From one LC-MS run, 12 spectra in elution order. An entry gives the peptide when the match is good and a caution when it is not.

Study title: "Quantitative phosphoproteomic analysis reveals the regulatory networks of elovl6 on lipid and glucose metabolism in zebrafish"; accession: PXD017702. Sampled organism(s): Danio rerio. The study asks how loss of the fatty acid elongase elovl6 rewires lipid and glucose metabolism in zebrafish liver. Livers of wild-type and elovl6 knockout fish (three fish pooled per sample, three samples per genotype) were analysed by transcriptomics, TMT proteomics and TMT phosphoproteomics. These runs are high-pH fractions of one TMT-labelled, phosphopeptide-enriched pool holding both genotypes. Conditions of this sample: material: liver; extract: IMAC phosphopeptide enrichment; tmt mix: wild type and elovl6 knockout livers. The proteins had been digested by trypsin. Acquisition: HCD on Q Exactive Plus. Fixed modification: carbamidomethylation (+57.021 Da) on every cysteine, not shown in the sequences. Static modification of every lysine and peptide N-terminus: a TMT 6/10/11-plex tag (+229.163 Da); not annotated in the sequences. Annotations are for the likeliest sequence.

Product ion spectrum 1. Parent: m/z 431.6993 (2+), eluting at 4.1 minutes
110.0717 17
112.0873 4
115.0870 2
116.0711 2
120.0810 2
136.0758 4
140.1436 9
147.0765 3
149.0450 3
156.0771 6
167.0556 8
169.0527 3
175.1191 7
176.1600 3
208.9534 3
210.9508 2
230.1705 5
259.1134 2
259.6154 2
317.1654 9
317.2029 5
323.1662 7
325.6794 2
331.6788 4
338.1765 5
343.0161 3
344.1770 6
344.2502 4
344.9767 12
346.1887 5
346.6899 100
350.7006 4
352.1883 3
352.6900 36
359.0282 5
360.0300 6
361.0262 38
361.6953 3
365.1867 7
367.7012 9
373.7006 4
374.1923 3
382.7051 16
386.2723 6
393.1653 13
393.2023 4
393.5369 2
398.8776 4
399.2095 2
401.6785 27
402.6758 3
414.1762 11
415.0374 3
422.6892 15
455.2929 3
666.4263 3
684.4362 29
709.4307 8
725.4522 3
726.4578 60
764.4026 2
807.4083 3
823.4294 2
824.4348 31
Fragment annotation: nothing assigned
Best hit: no confident match

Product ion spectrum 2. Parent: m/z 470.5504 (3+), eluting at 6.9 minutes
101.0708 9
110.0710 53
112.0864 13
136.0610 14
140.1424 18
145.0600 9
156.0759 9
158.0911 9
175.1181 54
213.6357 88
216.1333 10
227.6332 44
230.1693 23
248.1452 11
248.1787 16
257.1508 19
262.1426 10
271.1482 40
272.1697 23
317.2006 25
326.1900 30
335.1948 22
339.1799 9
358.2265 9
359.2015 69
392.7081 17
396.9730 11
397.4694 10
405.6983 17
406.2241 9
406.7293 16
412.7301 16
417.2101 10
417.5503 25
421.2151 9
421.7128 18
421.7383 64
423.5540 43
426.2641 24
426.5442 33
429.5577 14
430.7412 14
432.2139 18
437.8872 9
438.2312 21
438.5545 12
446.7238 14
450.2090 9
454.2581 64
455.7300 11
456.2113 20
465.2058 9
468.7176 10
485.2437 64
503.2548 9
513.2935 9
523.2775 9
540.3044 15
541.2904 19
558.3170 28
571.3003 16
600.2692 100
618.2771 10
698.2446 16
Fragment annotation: nothing assigned
Best hit: unassigned

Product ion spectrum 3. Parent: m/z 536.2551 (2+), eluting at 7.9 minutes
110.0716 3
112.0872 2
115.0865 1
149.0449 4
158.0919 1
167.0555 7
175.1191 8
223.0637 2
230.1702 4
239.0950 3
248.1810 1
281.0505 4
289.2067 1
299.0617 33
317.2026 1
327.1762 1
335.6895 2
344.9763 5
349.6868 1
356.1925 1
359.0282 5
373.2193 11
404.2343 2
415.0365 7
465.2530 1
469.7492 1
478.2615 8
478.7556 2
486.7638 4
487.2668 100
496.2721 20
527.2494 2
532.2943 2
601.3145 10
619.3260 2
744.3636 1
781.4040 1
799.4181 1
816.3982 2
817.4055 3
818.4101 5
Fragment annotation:
precursor-H3PO4++ 487.2668
y3 373.2193
b4-H3PO4 601.3145
y1 175.1191
cleaved tag 230.1702
precursor-H2O++ 527.2494
b3 532.2943
b2 404.2343
immonium R-NH3 112.0872
b1 317.2026
b6-H3PO4 799.4181
y1-NH3 158.0919
a1 289.2067
y3-NH3 356.1925
Best hit: SSQS[Phospho]PTR - tentative

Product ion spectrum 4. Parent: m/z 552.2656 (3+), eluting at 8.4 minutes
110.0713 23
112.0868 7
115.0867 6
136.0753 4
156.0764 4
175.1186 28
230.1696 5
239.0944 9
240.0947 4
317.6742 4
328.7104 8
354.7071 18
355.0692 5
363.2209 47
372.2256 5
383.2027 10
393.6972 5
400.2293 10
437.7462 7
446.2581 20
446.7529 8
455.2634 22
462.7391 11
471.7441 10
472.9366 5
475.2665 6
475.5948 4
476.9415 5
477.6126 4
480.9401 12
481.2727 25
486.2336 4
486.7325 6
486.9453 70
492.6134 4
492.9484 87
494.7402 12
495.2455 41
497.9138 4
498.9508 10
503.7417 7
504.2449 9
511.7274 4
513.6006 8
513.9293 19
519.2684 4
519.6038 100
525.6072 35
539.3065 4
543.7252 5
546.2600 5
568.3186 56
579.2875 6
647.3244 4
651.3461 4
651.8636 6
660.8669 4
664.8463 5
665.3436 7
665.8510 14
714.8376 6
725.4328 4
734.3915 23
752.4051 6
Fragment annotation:
precursor-H3PO4+++ 519.6038
y5 568.3186
b4-H3PO4++ 363.2209
b6-H3PO4++ 495.2455
y1 175.1186
y7-H3PO4 734.3915
y3 400.2293
y3-NH3 383.2027
b3++ 328.7104
immonium R-NH3 112.0868
b8-H3PO4++ 579.2875
cleaved tag 230.1696
precursor-H2O+++ 546.2600
b4-H3PO4 725.4328
Best hit: RRNS[Phospho]PS[Phospho]PAPQR - tentative

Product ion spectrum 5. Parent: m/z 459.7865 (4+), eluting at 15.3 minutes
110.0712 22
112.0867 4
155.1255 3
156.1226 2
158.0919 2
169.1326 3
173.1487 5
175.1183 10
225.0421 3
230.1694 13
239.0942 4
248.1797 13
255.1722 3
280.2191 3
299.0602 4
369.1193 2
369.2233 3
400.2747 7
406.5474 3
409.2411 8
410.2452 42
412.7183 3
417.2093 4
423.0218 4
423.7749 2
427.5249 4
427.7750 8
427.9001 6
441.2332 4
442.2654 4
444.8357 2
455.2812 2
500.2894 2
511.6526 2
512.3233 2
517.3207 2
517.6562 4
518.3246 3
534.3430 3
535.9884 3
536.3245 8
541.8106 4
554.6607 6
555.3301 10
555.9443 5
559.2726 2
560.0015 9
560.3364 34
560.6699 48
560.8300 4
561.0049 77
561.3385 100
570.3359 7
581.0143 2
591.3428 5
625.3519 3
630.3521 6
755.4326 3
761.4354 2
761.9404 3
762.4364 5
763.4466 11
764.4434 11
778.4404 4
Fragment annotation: nothing assigned
Best hit: none found

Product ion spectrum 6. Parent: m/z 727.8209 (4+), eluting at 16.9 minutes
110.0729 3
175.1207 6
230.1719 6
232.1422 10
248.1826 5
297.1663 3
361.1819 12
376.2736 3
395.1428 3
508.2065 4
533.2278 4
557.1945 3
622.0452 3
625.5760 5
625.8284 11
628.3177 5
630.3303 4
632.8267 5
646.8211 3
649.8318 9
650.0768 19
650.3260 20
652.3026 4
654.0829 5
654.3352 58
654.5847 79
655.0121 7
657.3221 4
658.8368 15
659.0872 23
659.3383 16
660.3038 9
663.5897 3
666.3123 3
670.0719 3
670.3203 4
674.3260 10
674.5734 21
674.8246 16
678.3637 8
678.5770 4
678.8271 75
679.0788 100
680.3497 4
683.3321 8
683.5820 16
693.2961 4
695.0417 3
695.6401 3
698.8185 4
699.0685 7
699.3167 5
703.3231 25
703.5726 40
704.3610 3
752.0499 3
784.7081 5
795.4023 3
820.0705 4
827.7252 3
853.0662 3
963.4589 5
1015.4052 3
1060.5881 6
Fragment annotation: nothing assigned
Best hit: no reliable match

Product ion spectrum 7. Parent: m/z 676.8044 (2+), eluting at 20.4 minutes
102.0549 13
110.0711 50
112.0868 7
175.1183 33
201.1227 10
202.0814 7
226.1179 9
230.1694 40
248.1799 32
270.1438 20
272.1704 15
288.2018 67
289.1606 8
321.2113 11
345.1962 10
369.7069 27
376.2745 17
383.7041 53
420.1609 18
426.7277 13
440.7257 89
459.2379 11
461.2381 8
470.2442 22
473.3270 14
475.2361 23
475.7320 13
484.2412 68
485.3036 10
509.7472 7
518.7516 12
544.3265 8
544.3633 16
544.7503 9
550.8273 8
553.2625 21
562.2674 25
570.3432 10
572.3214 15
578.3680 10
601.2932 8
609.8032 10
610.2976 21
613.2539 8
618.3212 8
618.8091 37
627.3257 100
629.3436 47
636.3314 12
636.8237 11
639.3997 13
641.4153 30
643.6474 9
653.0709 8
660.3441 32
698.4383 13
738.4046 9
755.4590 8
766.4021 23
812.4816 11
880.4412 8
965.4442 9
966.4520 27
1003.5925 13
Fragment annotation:
b6++ 440.7257
b7++ 484.2412
b5++ 383.7041
immonium H 110.0711
b4 629.3436
cleaved tag 230.1694
b9-H3PO4++ 562.2674
b5 766.4021
b7-H2O++ 475.2361
b3 572.3214
b7-NH3++ 475.7320
b8-H3PO4++ 518.7516
b2 459.2379
y2-H2O 201.1227
b1 345.1962
a5 738.4046
a3 544.3265
b6 880.4412
Best hit: DNIGHNSS[Phospho]SL - tentative or DNIGHNS[Phospho]SSL - doubtful or DNIGHNSSS[Phospho]L - doubtful
The doubt is over which residue is modified.

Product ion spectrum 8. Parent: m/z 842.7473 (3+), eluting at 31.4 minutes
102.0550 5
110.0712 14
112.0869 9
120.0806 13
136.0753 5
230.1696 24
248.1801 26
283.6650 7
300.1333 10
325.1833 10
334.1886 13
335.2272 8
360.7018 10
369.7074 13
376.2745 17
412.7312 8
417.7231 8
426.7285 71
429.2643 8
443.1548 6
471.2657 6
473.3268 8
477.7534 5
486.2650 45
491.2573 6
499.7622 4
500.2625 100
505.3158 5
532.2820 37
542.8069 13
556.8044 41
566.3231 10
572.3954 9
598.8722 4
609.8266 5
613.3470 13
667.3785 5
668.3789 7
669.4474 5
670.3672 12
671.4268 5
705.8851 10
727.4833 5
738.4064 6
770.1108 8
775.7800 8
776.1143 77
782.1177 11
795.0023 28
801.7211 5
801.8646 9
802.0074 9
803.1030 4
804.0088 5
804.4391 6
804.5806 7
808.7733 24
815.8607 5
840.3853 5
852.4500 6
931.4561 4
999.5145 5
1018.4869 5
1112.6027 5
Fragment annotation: nothing assigned
Best hit: unidentified

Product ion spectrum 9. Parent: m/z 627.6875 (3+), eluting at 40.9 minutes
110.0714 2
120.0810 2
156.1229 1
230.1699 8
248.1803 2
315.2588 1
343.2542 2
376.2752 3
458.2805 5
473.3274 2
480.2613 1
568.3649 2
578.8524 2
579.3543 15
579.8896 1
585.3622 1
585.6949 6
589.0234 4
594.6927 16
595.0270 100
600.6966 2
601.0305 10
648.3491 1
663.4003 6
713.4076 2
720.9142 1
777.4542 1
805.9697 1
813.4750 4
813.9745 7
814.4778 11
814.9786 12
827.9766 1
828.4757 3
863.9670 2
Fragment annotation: nothing assigned
Best hit: no peptide assigned

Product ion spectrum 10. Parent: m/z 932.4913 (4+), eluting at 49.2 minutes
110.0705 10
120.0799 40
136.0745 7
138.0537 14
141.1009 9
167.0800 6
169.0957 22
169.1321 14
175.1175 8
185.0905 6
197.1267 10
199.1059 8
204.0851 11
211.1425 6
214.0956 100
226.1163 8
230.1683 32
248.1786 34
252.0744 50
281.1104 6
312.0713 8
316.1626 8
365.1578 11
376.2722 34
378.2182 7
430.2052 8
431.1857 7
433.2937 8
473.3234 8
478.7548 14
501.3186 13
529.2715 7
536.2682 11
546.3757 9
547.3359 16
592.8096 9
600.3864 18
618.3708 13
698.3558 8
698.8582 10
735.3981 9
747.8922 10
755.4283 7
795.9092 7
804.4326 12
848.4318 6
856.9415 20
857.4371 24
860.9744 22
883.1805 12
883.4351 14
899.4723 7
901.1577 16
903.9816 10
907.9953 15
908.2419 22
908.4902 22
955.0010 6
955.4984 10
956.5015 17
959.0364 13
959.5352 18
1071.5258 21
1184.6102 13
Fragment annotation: nothing assigned
Best hit: unknown

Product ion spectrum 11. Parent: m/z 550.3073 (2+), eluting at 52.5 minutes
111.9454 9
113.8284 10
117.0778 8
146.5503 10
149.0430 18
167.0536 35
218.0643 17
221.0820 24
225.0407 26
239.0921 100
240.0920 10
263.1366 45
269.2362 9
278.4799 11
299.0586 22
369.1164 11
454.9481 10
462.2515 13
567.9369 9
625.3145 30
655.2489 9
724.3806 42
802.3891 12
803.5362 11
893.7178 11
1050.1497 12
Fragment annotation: nothing assigned
Best hit: no peptide assigned

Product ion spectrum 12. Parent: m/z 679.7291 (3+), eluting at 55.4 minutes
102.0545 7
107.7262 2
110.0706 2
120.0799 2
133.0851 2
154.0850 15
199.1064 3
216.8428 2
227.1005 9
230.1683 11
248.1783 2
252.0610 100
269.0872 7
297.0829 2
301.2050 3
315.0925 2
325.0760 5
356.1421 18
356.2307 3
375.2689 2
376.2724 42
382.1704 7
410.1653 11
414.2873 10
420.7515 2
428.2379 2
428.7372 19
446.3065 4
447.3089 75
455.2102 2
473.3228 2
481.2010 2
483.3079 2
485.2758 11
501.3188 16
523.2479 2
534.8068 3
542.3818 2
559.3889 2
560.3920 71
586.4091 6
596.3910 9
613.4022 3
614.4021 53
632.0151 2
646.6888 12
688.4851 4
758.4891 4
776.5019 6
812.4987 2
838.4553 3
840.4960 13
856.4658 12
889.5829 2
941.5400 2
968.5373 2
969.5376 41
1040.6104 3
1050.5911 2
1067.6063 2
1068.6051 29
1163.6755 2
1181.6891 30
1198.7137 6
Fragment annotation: nothing assigned
Best hit: not identified